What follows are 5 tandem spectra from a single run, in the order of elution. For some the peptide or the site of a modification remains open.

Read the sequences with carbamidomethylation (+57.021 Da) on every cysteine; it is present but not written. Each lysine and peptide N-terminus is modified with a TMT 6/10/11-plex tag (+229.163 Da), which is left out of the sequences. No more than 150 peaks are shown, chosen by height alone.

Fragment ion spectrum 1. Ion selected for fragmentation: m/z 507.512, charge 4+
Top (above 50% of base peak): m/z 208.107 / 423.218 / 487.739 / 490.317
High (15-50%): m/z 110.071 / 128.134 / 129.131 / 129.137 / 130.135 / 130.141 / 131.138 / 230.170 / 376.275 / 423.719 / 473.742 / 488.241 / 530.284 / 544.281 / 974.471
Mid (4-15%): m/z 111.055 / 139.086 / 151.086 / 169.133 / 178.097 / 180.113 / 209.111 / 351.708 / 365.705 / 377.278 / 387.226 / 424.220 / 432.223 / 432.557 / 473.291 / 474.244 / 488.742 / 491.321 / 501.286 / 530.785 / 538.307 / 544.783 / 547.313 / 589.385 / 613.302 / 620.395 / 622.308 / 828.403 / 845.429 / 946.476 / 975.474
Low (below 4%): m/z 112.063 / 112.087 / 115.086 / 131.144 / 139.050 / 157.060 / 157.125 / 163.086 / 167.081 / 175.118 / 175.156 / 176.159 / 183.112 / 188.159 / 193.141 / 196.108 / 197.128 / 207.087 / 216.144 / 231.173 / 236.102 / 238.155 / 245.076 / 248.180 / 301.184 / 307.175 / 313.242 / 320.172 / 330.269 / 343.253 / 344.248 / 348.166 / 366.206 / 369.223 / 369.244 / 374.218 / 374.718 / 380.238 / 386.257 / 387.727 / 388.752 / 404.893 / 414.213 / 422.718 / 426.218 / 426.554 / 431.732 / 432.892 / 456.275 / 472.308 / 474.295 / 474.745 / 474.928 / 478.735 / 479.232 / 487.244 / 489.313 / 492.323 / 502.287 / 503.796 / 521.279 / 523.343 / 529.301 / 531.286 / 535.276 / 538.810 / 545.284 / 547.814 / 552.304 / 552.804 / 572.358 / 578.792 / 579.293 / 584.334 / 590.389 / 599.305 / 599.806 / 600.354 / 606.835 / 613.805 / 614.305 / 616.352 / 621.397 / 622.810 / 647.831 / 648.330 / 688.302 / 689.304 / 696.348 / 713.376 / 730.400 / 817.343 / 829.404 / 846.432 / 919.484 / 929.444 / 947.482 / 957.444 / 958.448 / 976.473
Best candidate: RSQEDEIS[+79.9663]SPVNK, leaning; alternatively RSQEDEISS[+79.9663]PVNK, doubtful
Ions assigned under the best match: 112.087 imm(R-NH3) | 128.134 reporter ion | 129.131 reporter ion | 129.137 reporter ion | 130.135 reporter ion | 130.141 reporter ion | 131.138 reporter ion | 131.144 reporter ion | 169.133 internal PV-CO | 197.128 internal PV | 230.170 tag ion | 231.173 tag ion+i | 245.076 internal ED | 301.184 b3^2 | 365.705 b4^2 | 366.206 b4^2+i | 376.275 y1 | 377.278 y1+i | 414.213 b5-H2O^2 | 423.218 b5^2 | 423.719 b5^2+i | 424.220 b5^2+2i | 456.275 b2-NH3 | 472.308 y2-H2O | 473.291 y2-NH3 | 474.295 y2-NH3+i | 478.735 b6-H2O^2 | 487.739 b6^2 | 488.241 b6^2+i | 488.742 b6^2+2i | 490.317 y2 | 491.321 y2+i | 492.323 y2+2i | 535.276 b7-H2O^2 | 544.281 b7^2 | 544.783 b7^2+i | 545.284 b7^2+2i | 572.358 y3-NH3 | 578.792 b8-H3PO4^2 | 579.293 b8-H3PO4^2+i | 584.334 b3-NH3 | 589.385 y3 | 590.389 y3+i | 622.308 b9-H3PO4^2 | 622.810 b9-H3PO4^2+i | 713.376 b4-NH3 | 730.400 b4 | 828.403 b5-NH3 | 829.404 b5-NH3+i | 845.429 b5 | 846.432 b5+i | 946.476 a6 | 947.482 a6+i | 957.444 b6-NH3 | 958.448 b6-NH3+i | 974.471 b6 | 975.474 b6+i | 976.473 b6+2i

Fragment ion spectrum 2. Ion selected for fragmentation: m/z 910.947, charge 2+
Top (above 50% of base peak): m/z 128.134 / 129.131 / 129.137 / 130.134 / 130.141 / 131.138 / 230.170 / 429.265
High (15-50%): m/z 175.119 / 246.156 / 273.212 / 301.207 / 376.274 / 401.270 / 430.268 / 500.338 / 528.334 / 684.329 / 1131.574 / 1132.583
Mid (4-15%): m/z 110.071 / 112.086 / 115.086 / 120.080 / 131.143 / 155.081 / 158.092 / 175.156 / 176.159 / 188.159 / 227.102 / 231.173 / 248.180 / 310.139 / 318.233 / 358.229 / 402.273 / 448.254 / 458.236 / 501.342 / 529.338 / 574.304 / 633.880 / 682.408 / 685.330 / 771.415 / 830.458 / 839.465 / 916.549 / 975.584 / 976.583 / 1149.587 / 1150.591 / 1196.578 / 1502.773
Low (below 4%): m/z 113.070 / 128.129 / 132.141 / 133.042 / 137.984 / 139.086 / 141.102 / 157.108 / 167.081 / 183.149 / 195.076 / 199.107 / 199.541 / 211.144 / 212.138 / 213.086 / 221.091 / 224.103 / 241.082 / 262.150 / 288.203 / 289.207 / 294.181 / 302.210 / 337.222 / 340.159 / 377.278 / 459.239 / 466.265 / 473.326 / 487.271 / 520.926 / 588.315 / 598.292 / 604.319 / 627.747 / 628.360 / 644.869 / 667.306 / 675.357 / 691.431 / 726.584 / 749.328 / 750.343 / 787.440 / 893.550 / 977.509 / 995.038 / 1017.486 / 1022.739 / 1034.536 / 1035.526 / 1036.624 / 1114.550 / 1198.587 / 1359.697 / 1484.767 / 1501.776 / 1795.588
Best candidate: AQVPGPLT[+79.9663]PEM[+15.9949]EAR, confident
Mods: phosphorylation on T8 and oxidation on M11
Bond coverage: 6 of 13
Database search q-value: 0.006
Ions assigned: 112.086 imm(R-NH3) | 128.129 reporter ion | 128.134 reporter ion | 129.131 reporter ion | 129.137 reporter ion | 130.134 reporter ion | 130.141 reporter ion | 131.138 reporter ion | 131.143 reporter ion | 132.141 reporter ion+i | 157.108 y1-H2O | 158.092 y1-NH3 | 175.119 y1 | 230.170 tag ion | 231.173 tag ion+i | 246.156 y2 | 273.212 a1 | 301.207 b1 | 302.210 b1+i | 401.270 a2 | 402.273 a2+i | 429.265 b2 | 430.268 b2+i | 458.236 y4-CH4SO | 459.239 y4-CH4SO+i | 500.338 a3 | 501.342 a3+i | 528.334 b3 | 529.338 b3+i | 598.292 y11-H3PO4^2 | 682.408 b5 | 684.329 y6-CH4SO | 685.330 y6-CH4SO+i | 975.584 b8-H3PO4 | 976.583 b8-H3PO4+i

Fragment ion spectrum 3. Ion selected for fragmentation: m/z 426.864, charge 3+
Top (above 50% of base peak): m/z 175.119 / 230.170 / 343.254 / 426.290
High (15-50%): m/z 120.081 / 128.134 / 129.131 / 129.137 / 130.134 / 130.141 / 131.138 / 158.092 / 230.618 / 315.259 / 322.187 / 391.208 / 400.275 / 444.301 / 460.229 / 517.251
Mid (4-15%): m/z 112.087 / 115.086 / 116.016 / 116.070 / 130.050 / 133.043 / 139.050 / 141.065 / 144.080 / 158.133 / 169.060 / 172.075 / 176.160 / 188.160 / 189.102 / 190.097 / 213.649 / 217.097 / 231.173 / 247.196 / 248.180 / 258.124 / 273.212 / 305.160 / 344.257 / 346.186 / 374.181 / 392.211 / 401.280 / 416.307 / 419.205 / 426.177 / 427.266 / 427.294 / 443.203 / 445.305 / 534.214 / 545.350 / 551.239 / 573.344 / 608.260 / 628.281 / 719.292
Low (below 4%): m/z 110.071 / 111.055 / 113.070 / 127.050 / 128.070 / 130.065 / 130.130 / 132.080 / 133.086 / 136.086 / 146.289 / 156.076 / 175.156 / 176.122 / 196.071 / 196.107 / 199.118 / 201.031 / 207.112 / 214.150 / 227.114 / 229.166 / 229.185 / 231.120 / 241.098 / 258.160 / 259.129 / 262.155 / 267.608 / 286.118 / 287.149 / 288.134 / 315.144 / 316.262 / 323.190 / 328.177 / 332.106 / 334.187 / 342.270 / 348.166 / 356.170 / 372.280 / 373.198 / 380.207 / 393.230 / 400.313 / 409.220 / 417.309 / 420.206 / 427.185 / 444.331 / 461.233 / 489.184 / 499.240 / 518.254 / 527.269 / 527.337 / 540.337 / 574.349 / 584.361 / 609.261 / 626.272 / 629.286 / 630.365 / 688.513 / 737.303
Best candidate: LTEGCS[+79.9663]FR, confident
Mods: phosphorylation on S6
Bond coverage: 7 of 7
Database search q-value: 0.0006
Ions assigned: 112.087 imm(R-NH3) | 120.081 imm(F) | 128.134 reporter ion | 129.131 reporter ion | 129.137 reporter ion | 130.130 reporter ion | 130.134 reporter ion | 130.141 reporter ion | 131.138 reporter ion | 133.043 imm(C(cam)) | 158.092 y1-NH3 | 175.119 y1 | 176.122 y1+i | 196.107 y3-H3PO4^2 | 230.170 tag ion | 231.173 tag ion+i | 305.160 y2-NH3 | 315.259 a1 | 316.262 a1+i | 322.187 y2 | 323.190 y2+i | 343.254 b1 | 344.257 b1+i | 391.208 y3-H3PO4 | 392.211 y3-H3PO4+i | 416.307 a2 | 417.309 a2+i | 444.301 b2 | 445.305 b2+i | 489.184 y3 | 545.350 a3 | 551.239 y4-H3PO4 | 573.344 b3 | 574.349 b3+i | 608.260 y5-H3PO4 | 609.261 y5-H3PO4+i | 630.365 b4 | 737.303 y6-H3PO4

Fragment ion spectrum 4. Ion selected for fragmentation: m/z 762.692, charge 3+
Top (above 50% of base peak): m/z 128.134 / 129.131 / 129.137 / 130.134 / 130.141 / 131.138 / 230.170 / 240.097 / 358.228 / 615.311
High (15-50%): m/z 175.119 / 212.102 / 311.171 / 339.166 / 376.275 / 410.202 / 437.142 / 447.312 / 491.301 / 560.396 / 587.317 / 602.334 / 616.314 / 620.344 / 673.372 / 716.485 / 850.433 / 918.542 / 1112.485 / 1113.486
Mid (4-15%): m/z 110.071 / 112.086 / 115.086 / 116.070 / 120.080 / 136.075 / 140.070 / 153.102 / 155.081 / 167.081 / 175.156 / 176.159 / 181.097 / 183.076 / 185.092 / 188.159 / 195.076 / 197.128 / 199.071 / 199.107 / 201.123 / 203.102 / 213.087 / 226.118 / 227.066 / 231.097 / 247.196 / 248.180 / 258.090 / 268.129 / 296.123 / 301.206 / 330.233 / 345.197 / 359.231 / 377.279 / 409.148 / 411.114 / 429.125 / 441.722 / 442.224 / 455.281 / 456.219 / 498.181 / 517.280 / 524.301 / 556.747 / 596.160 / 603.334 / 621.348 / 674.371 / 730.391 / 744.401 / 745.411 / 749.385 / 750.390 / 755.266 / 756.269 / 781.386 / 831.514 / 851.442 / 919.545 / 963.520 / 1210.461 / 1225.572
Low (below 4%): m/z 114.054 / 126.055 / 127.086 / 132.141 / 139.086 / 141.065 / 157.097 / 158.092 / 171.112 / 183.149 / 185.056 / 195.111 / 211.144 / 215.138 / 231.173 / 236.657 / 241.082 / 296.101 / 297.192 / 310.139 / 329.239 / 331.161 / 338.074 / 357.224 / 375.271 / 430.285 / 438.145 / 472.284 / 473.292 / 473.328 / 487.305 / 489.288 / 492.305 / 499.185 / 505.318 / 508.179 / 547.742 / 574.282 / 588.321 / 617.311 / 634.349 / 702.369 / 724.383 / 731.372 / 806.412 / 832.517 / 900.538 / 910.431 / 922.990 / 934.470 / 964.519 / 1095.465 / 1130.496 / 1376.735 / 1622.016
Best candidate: QPCPS[+79.9663]ESDIITEEDK, leaning; alternatively QPCPSES[+79.9663]DIITEEDK, doubtful
Ions assigned under the best match: 128.134 reporter ion | 129.131 reporter ion | 129.137 reporter ion | 130.134 reporter ion | 130.141 reporter ion | 131.138 reporter ion | 132.141 reporter ion+i | 230.170 tag ion | 231.173 tag ion+i | 330.233 a1 | 358.228 b1 | 359.231 b1+i | 376.275 y1 | 377.279 y1+i | 455.281 b2 | 473.292 y2-H2O | 491.301 y2 | 492.305 y2+i | 587.317 a3 | 588.321 a3+i | 596.160 internal PS[+79.9663]ESD | 602.334 y3-H2O | 603.334 y3-H2O+i | 615.311 b3 | 616.314 b3+i | 617.311 b3+2i | 620.344 y3 | 621.348 y3+i | 731.372 y4-H2O | 749.385 y4 | 750.390 y4+i | 781.386 b5-H3PO4 | 850.433 y5 | 851.442 y5+i | 910.431 b6-H3PO4 | 963.520 y6 | 964.519 y6+i | 1112.485 b8-H3PO4 | 1113.486 b8-H3PO4+i | 1210.461 b8 | 1225.572 b9-H3PO4

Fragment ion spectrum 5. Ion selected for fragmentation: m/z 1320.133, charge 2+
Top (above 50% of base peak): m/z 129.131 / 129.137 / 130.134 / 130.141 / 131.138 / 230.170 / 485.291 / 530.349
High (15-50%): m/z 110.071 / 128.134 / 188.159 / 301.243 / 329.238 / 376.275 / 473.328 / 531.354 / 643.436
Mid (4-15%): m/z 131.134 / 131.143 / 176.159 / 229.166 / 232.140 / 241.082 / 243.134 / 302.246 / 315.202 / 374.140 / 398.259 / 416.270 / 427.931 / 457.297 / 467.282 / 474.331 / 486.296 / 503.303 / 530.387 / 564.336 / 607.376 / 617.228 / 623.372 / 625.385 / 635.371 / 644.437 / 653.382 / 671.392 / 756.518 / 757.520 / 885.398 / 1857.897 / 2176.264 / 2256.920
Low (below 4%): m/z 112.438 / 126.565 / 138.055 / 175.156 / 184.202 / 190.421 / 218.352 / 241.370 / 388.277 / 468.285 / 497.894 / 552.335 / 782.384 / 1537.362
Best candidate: VSS[+79.9663]PAPM[+15.9949]EGGEEEEELLGPK, fairly confident
Mods: phosphorylation on S3 and oxidation on M7
Bond coverage: 7 of 19
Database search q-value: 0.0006
Ions assigned: 128.134 reporter ion | 129.131 reporter ion | 129.137 reporter ion | 130.134 reporter ion | 130.141 reporter ion | 131.134 reporter ion | 131.138 reporter ion | 131.143 reporter ion | 230.170 tag ion | 243.134 internal EL | 301.243 a1 | 302.246 a1+i | 329.238 b1 | 374.140 internal PM[+15.9949]E | 376.275 y1 | 388.277 a2 | 398.259 b2-H2O | 416.270 b2 | 473.328 y2 | 474.331 y2+i | 485.291 b3-H3PO4 | 486.296 b3-H3PO4+i | 530.349 y3 | 531.354 y3+i | 643.436 y4 | 644.437 y4+i | 653.382 b5-H3PO4 | 756.518 y5 | 757.520 y5+i

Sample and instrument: Organism of origin: Homo sapiens. Protease: trypsin. Data acquired on Q Exactive.